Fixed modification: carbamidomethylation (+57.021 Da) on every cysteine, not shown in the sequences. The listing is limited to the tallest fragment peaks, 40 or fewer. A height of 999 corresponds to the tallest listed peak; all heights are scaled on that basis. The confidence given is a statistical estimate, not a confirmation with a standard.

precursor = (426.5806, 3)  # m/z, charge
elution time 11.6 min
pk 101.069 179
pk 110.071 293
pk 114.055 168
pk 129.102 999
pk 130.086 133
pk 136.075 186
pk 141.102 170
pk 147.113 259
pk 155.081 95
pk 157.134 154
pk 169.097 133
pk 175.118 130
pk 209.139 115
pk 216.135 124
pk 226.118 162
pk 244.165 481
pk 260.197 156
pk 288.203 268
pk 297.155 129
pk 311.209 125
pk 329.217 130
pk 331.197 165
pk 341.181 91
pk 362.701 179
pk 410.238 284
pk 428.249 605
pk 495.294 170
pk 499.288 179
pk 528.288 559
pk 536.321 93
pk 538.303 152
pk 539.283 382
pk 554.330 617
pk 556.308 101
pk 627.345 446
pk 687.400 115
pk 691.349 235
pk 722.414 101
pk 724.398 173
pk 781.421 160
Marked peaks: y1 +K 147.113, y2 +P 244.165, y3 +S 331.197, y4 +P 428.249, y5 +Q 556.308, y6 +A 627.345, y7 +P 724.398, y7^2 362.701, y8 +G 781.421, b2 +SK 216.135, b3 +L 329.217, b6 +PAG 554.330, b8 +PA 722.414, y1-18 129.102, y1-17 130.086, y4-18 410.238, y5-18 538.303, y5-17 539.283, b3-18 311.209, b6-18 536.321, PA-28 internal 141.102, GP internal 155.081, PA internal 169.097, QP internal 226.118, PAQ internal 297.155
First choice: SKLPAGPAQPSPK (0.99)
Modifications: none
Backbone bonds with an ion: 10 of 12
Protein match: NUDE domain-containing protein (SMACR_08826, A0A8S8ZG10)
Residues: 387-399
Protein's organism: Sordaria macrospora
Neutral mass: 1276.720 Da

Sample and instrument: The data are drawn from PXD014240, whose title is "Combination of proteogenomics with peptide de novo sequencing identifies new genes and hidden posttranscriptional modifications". The sample analysed here came from Sordaria macrospora. Digest: trypsin.